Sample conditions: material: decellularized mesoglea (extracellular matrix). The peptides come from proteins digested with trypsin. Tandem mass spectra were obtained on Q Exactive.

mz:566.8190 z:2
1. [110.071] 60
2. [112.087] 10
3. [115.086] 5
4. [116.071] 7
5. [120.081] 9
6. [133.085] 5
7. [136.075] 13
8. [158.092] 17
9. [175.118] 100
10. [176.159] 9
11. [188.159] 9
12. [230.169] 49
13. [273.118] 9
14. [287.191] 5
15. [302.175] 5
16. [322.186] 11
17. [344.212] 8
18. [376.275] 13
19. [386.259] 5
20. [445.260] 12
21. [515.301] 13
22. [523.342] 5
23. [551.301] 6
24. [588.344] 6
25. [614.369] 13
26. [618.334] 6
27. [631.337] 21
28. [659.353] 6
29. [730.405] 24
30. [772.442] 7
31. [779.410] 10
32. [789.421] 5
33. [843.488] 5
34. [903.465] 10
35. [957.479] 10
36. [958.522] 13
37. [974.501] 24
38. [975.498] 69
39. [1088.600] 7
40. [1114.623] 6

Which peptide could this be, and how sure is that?
- (tmt)-GVEVWGTR	confident

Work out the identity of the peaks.
175.118 y1, 618.334 y5, 287.191 b1, 386.259 b2, 515.301 b3, 614.369 b4, 958.522 b7, 158.092 y1-NH3, 112.087 immonium R-NH3, 230.169 tag ion

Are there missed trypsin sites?
Missed sites: 0.

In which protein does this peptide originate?
Thyroglobulin type-1 domain-containing protein (NEMVEDRAFT_v1g107566, A7S7C0), residues 188 to 195; number of other genes with the same peptide: 1.

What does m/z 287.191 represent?
Ion b1 is the peak at m/z 287.191: the first residue (G), charge 1+.

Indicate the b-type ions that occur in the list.
b1, b2, b3, b4 and b7.